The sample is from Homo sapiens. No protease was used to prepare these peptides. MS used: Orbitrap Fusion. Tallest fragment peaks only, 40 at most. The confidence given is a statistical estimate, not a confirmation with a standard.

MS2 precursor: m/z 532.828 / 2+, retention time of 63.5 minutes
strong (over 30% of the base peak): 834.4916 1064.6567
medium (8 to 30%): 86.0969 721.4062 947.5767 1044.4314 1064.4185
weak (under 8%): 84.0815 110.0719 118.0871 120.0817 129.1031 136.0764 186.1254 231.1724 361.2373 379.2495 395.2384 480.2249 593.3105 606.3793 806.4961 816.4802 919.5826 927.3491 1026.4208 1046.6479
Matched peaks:
* 118.0871 = y1
* 231.1724 = y2
* 379.2495 = b3
* 606.3793 = b6
* 721.4062 = b7
* 834.4916 = b8
* 947.5767 = b9
* 361.2373 = b3-H2O
* 816.4802 = b8-H2O
* 806.4961 = a8
* 919.5826 = a9
* 1064.6567 = precursor
* 84.0815 = Imm-K-NH3
* 86.0969 = Imm-L/I
* 110.0719 = Imm-H
Peptide call: KLHGGIDILV, 99%
Monoisotopic mass: 1063.6390 Da | Bonds covered: 5 of 9 | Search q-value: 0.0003 | Order taken from the database: K1-H3, G4-I6